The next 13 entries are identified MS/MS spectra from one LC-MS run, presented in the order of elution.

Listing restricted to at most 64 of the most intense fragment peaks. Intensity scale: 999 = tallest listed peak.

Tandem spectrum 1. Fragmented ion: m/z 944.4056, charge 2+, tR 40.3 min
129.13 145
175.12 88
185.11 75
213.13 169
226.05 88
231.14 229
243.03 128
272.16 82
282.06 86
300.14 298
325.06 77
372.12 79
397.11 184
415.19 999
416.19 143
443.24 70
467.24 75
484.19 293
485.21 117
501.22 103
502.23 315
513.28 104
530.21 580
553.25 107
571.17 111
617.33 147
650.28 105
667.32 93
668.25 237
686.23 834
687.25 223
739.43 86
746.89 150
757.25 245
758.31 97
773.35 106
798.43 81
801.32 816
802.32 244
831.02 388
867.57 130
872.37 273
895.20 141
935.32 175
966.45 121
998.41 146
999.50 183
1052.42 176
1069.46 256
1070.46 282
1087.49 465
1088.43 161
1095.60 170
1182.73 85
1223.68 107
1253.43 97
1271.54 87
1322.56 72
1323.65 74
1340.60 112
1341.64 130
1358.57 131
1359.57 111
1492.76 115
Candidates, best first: {"LGGSPTNGNSMAPSSPDSDP": 0.90}
Fragment matches: 231.14 y2+; 530.21 y5+; 617.33 y6+; 801.32 y8+; 872.37 y9+; 513.28 b6+; 798.43 b9+; 443.24 b10++; 1087.49 b12+; 1271.54 b14+; 1358.57 b15+; 213.13 y2-H2O+; 300.14 y3-H2O+; 415.19 y4-H2O+; 686.23 y7-H2O+; 667.32 b8-NH3+; 998.41 b11-H2O+; 999.50 b11-NH3+; 1069.46 b12-H2O+; 1070.46 b12-NH3+; 1340.60 b15-H2O+; 1341.64 b15-NH3+; 935.32 precursor-H2O++; 416.19 y4-H2O+ iso1; 687.25 y7-H2O+ iso1; 802.32 y8+ iso1; 1088.43 b12+ iso1; 1359.57 b15+ iso1

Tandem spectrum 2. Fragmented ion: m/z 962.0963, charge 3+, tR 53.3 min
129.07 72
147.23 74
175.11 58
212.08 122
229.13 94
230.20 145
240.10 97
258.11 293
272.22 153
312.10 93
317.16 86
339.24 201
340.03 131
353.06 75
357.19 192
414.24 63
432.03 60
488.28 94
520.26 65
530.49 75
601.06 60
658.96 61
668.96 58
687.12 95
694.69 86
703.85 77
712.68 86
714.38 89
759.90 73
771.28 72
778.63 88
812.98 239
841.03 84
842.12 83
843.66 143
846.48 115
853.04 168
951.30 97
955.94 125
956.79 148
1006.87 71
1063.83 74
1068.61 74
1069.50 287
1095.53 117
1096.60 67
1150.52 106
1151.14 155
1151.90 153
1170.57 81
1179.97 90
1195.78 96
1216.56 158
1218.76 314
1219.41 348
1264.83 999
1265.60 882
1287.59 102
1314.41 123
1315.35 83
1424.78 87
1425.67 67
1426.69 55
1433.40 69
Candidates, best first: {"QEVPMYTDSEPRQEVPMYTDSEPR": 0.90}
Fragment matches: 175.11 y1+; 272.22 y2+; 488.28 y4+; 1095.53 y9+; 853.04 y14++; 1150.52 y19++; 1264.83 y21++; 843.66 y21+++; 1314.41 y22++; 258.11 b2+; 357.19 b3+; 240.10 b2-H2O+; 339.24 b3-H2O+; 230.20 a2+; 1096.60 y9+ iso1

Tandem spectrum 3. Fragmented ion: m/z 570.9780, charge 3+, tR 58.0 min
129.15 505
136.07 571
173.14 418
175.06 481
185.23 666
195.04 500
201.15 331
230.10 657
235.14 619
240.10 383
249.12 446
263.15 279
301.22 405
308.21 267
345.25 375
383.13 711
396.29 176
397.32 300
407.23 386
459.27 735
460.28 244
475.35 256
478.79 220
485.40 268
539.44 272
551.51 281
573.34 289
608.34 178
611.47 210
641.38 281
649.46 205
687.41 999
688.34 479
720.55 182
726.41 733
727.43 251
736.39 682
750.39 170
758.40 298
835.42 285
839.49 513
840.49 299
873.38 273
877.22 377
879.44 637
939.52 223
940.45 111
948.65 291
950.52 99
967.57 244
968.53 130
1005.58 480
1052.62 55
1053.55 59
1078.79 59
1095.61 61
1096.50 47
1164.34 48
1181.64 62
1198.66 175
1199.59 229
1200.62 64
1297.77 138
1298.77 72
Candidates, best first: {"TQAIVCQQLDLTHLK": 0.90}
Fragment matches: 397.32 y3+; 611.47 y5+; 726.41 y6+; 839.49 y7+; 967.57 y8+; 1095.61 y9+; 1198.66 y10+; 1297.77 y11+; 649.46 y11++; 230.10 b2+; 301.22 b3+; 129.15 y1-H2O+; 950.52 y8-NH3+; 475.35 y8-H2O++; 539.44 y9-H2O++; 1181.64 y10-NH3+; 396.29 b4-H2O+; 727.43 y6+ iso1; 840.49 y7+ iso1; 968.53 y8+ iso1; 1096.50 y9+ iso1; 1298.77 y11+ iso1

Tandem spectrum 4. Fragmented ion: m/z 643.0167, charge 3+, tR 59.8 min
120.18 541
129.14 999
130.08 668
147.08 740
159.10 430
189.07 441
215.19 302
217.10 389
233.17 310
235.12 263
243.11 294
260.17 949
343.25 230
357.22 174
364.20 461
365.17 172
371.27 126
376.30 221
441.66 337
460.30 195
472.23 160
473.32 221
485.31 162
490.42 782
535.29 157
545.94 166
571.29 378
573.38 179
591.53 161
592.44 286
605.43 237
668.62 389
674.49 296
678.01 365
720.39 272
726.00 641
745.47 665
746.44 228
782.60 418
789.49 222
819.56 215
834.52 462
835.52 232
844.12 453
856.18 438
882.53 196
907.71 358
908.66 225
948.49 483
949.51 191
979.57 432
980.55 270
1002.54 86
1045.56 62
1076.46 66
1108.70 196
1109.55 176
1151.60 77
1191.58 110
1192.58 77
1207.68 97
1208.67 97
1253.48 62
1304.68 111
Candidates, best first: {"LCFLDKVEPHATIAEIK": 0.90}
Fragment matches: 147.08 y1+; 260.17 y2+; 460.30 y4+; 573.38 y5+; 674.49 y6+; 745.47 y7+; 882.53 y8+; 441.66 y8++; 979.57 y9+; 490.42 y9++; 1108.70 y10+; 1207.68 y11+; 668.62 y12++; 726.00 y13++; 782.60 y14++; 856.18 y15++; 571.29 y15+++; 907.71 y16++; 605.43 y16+++; 217.10 b2+; 364.20 b3+; 720.39 b6+; 819.56 b7+; 948.49 b8+; 1045.56 b9+; 1253.48 b11+; 678.01 b12++; 834.52 b15++; 129.14 y1-H2O+; 243.11 y2-NH3+; 371.27 y3-H2O+; 545.94 y10-H2O++; 189.07 a2+; 120.18 F immonium; 746.44 y7+ iso1; 949.51 b8+ iso1; 980.55 y9+ iso1

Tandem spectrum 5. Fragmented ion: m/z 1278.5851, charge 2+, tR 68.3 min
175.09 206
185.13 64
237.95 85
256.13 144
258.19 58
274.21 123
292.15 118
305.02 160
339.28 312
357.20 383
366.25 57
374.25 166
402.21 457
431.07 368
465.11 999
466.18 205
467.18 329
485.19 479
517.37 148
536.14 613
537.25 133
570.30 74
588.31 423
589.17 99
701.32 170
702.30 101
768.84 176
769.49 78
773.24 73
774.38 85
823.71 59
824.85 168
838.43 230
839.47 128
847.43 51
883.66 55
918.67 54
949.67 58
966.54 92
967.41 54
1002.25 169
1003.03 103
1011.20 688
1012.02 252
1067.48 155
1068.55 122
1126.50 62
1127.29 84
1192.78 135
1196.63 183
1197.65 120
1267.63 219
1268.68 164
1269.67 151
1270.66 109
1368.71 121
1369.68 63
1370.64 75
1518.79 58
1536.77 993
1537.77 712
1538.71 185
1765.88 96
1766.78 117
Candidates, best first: {"[+42.0106]-MMCGAPSATQPATAETQHIADQVR": 0.90}
Fragment matches: 175.09 y1+; 274.21 y2+; 402.21 y3+; 517.37 y4+; 588.31 y5+; 701.32 y6+; 838.43 y7+; 966.54 y8+; 1067.48 y9+; 1196.63 y10+; 1267.63 y11+; 1368.71 y12+; 1536.77 y14+; 768.84 y14++; 1765.88 y16+; 883.66 y16++; 1011.20 y19++; 1126.50 y22++; 305.02 b2+; 465.11 b4+; 536.14 b5+; 256.13 y2-H2O+; 570.30 y5-H2O+; 1518.79 y14-H2O+; 773.24 b8-H2O+; 1002.25 b10-H2O+ or y19-H2O++; 466.18 b4+ iso1; 537.25 b5+ iso1; 589.17 y5+ iso1; 839.47 y7+ iso1; 967.41 y8+ iso1; 1068.55 y9+ iso1; 1197.65 y10+ iso1; 1268.68 y11+ iso1; 1369.68 y12+ iso1; 1537.77 y14+ iso1; 1766.78 y16+ iso1

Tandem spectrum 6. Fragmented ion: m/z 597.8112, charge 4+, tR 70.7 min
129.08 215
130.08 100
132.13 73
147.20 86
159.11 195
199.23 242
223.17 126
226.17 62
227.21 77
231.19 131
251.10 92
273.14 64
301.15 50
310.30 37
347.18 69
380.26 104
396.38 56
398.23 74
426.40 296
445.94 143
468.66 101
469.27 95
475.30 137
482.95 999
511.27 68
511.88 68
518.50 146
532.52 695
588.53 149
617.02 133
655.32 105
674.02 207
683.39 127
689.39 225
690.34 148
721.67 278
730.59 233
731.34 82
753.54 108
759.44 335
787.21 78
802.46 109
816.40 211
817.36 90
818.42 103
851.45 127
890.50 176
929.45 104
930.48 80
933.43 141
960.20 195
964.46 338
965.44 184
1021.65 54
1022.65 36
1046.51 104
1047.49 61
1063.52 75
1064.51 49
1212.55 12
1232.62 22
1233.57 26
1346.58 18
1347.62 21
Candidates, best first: {"ILDKCNEIINWLDKNQTAEK": 0.90}
Fragment matches: 147.20 y1+; 347.18 y3+; 818.42 y7+; 933.43 y8+; 1046.51 y9+; 1232.62 y10+; 617.02 y10++; 1346.58 y11+; 674.02 y11++; 730.59 y12++; 787.21 y13++; 851.45 y14++; 960.20 y16++; 683.39 y17+++; 759.44 y19+++; 227.21 b2+; 816.40 b7+; 929.45 b8+; 1021.65 b17++; 129.08 y1-H2O+; 199.23 a2+; 721.67 y18+++ or y12-H2O++; 159.11 W immonium; 817.36 b7+ iso1; 1047.49 y9+ iso1

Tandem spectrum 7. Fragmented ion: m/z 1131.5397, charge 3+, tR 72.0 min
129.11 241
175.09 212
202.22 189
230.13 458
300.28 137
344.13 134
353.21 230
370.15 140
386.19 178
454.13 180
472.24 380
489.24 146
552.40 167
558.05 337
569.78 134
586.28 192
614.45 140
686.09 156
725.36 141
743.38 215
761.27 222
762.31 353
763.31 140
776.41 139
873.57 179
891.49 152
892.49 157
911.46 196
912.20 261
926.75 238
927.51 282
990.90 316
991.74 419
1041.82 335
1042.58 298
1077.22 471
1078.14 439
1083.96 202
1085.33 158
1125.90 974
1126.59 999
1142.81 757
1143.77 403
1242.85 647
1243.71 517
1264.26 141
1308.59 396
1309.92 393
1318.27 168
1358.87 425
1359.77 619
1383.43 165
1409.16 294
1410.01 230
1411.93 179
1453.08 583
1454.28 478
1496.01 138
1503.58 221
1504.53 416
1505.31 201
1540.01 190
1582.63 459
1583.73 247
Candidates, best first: {"QTSATSTTMTVMATGAPCSAGPLLGPSMAREPGGR": 0.90}
Fragment matches: 175.09 y1+; 386.19 y4+; 873.57 y8+; 558.05 y11++; 614.45 y12++; 586.28 y18+++; 990.90 y21++; 1041.82 y22++; 1077.22 y23++; 1142.81 y24++; 762.31 y24+++; 1242.85 y26++; 1308.59 y27++; 1358.87 y28++; 1409.16 y29++; 1453.08 y30++; 1503.58 y31++; 1582.63 y33++; 230.13 b2+; 489.24 b5+; 1083.96 b23++; 1504.53 b31++; 725.36 y7-NH3+; 370.15 b4-H2O+; 472.24 b5-NH3+; 761.27 b8-NH3+; 891.49 b9-H2O+; 892.49 b9-NH3+; 202.22 a2+; 1125.90 precursor-H2O+++

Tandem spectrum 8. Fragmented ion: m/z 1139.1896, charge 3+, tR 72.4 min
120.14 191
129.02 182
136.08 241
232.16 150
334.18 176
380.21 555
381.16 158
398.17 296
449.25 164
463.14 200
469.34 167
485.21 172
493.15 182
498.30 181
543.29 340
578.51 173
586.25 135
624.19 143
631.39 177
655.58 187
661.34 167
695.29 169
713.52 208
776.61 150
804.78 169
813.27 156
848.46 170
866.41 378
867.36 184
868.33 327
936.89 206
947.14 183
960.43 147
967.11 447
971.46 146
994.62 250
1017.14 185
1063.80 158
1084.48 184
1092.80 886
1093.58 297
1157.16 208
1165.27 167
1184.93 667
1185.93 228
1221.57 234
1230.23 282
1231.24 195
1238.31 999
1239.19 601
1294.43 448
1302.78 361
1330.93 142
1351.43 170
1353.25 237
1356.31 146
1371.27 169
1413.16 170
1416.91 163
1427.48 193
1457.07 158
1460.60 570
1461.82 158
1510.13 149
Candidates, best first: {"YSFVSEVEPNDTDPLDSNVANQKPFESGSDK": 0.90}
Fragment matches: 493.15 y5+; 866.41 y8+; 994.62 y9+; 804.78 y15++; 967.11 y18++; 1238.31 y23++; 1302.78 y24++; 1416.91 y26++; 1460.60 y27++; 1510.13 y28++; 398.17 b3+; 713.52 b6+; 848.46 y8-H2O+; 380.21 b3-H2O+; 695.29 b6-H2O+; 469.34 a4+; 120.14 F immonium; 136.08 Y immonium; 381.16 b3-H2O+ iso1; 867.36 y8+ iso1

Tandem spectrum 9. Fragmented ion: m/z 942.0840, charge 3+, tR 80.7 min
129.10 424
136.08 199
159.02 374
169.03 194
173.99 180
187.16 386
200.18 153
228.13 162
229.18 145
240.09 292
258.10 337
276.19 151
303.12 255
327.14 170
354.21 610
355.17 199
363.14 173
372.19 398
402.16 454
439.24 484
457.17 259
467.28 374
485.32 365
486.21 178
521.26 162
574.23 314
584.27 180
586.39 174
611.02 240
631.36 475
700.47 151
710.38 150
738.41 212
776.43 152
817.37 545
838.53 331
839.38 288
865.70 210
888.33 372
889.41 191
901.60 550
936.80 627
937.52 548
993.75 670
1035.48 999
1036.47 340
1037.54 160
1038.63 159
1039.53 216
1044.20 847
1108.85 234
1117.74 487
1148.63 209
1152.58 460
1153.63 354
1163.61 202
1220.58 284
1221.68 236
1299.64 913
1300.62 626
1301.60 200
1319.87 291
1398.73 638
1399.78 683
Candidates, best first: {"VSCGDEFTIAATDDNHIFAWGNGGNGR": 0.90}
Fragment matches: 574.23 y6+; 631.36 y7+; 817.37 y8+; 888.33 y9+; 1035.48 y10+; 1148.63 y11+; 1399.78 y13+; 700.47 y13++; 467.28 y13+++; 901.60 y17++; 993.75 y19++; 1044.20 y20++; 1117.74 y21++; 1319.87 y25++; 187.16 b2+; 738.41 b7+; 169.03 b2-H2O+; 159.02 W immonium; 889.41 y9+ iso1; 1036.47 y10+ iso1

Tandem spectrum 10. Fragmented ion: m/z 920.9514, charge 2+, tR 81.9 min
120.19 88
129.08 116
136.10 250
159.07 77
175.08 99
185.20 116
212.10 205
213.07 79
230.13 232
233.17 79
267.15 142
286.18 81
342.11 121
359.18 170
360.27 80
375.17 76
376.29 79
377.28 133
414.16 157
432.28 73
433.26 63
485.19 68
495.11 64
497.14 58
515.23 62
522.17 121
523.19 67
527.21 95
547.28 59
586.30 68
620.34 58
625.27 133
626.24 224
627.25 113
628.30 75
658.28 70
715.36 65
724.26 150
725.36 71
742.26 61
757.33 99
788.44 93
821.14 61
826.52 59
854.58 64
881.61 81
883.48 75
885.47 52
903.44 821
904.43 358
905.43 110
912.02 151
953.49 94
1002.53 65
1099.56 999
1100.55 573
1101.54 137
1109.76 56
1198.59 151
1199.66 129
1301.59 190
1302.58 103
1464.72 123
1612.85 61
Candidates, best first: {"QTFYCVPVPGESTWVK": 0.90}
Fragment matches: 432.28 y3+; 620.34 y5+; 903.44 y8+; 1002.53 y9+; 1099.56 y10+; 1198.59 y11+; 1301.59 y12+; 1464.72 y13+; 230.13 b2+; 377.28 b3+; 742.26 b6+; 129.08 y1-H2O+; 414.16 y3-H2O+; 515.23 y4-H2O+; 788.44 y7-H2O+; 885.47 y8-H2O+; 212.10 b2-H2O+; 359.18 b3-H2O+; 522.17 b4-H2O+; 625.27 b5-H2O+; 626.24 b5-NH3+; 724.26 b6-H2O+; 912.02 precursor-H2O++; 120.19 F immonium; 136.10 Y immonium; 159.07 W immonium; 627.25 b5-NH3+ iso1; 904.43 y8+ iso1; 1100.55 y10+ iso1; 1199.66 y11+ iso1; 1302.58 y12+ iso1

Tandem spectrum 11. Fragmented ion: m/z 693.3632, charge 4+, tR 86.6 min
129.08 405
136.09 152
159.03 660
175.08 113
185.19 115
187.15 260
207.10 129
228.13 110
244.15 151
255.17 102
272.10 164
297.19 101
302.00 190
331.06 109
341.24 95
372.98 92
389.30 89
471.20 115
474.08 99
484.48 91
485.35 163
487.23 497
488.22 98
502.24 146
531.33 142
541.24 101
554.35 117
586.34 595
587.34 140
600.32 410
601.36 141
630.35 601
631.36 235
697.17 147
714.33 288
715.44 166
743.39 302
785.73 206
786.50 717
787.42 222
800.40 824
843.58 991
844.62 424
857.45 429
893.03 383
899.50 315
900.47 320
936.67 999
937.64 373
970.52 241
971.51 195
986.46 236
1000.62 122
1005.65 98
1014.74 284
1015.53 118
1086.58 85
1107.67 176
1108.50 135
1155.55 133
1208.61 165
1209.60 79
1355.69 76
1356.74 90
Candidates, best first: {"KLGCEVLGVSVDSQFTHLAWINTPR": 0.90}
Fragment matches: 175.08 y1+; 272.10 y2+; 187.15 y3++; 487.23 y4+; 244.15 y4++; 600.32 y5+; 786.50 y6+; 857.45 y7+; 970.52 y8+; 1107.67 y9+; 554.35 y9++; 1208.61 y10+; 1355.69 y11+; 843.58 y14++; 893.03 y15++; 936.67 y16++; 1014.74 y18++; 531.33 b5+; 630.35 b6+; 743.39 b7+; 800.40 b8+; 899.50 b9+; 255.17 y2-NH3+; 1005.65 y18-H2O++; 986.46 b10+ or y17++; 159.03 W immonium; 488.22 y4+ iso1; 601.36 y5+ iso1; 631.36 b6+ iso1; 787.42 y6+ iso1; 1108.50 y9+ iso1; 1209.60 y10+ iso1

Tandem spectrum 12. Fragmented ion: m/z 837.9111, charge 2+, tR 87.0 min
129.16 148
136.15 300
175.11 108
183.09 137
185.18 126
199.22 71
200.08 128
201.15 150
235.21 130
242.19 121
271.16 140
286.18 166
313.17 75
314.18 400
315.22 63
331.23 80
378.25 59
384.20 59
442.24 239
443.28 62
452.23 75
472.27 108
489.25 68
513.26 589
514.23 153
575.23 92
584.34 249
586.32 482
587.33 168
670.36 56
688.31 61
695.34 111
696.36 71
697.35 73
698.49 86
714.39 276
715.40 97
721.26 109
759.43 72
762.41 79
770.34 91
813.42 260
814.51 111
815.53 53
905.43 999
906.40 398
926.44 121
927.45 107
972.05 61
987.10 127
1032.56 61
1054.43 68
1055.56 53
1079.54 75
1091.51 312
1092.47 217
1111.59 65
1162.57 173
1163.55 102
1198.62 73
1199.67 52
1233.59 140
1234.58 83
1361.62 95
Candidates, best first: {"[+42.0106]-SAIQAAWPSGTECIAK": 0.90}
Fragment matches: 331.23 y3+; 721.26 y7+; 905.43 y9+; 1091.51 y10+; 1162.57 y11+; 1233.59 y12+; 1361.62 y13+; 314.18 b3+; 442.24 b4+; 513.26 b5+; 584.34 b6+; 770.34 b7+; 129.16 y1-H2O+; 200.08 y2-H2O+; 313.17 y3-H2O+; 183.09 b2-H2O+; 286.18 a3+; 926.44 a9+; 201.15 b2+ or y2-NH3+; 443.28 b4+ iso1; 514.23 b5+ iso1; 906.40 y9+ iso1; 1092.47 y10+ iso1; 1163.55 y11+ iso1; 1234.58 y12+ iso1

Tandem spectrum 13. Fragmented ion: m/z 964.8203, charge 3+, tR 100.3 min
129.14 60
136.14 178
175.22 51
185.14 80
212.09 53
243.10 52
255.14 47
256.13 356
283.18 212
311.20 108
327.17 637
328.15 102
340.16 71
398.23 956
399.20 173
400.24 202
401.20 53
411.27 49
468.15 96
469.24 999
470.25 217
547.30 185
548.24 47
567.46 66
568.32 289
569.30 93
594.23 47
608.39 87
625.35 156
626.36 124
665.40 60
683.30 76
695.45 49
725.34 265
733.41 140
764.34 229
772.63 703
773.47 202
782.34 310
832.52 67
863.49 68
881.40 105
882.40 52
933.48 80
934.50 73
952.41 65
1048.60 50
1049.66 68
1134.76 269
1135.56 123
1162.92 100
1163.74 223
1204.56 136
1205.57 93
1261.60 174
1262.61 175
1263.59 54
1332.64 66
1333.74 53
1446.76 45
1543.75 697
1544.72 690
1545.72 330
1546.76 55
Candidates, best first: {"[+42.0106]-AAAAAAVGPGAGGAGSAVPGGAGPCATVSVFPGAR": 0.90}
Fragment matches: 175.22 y1+; 400.24 y4+; 547.30 y5+; 733.41 y7+; 832.52 y8+; 933.48 y9+; 1204.56 y12+; 1261.60 y13+; 1332.64 y14+; 695.45 y15++; 1543.75 y17+; 772.63 y17++; 1134.76 y27++; 1162.92 y28++; 185.14 b2+; 256.13 b3+; 327.17 b4+; 398.23 b5+; 469.24 b6+; 568.32 b7+; 625.35 b8+; 1048.60 y25-H2O++; 399.20 b5+ iso1; 401.20 y4+ iso1; 470.25 b6+ iso1; 548.24 y5+ iso1; 569.30 b7+ iso1; 1205.57 y12+ iso1; 1333.74 y14+ iso1; 1544.72 y17+ iso1

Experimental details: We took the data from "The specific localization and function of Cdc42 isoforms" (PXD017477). Source organism: Homo sapiens. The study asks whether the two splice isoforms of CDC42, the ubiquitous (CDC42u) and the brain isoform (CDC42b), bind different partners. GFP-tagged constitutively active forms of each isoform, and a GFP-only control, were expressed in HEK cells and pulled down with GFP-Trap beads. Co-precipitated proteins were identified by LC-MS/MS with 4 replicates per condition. Experimental condition: strain: HEK; material: cell lysate; extract: GFP-Trap immunoprecipitation, on-bead trypsin/LysC digest; time: 2 days after transfection. Protein cleavage by trypsin. The measurements used Orbitrap Fusion as the mass spectrometer and HCD for fragmentation. Fragments were measured at unit resolution, so match them within 0.5 m/z.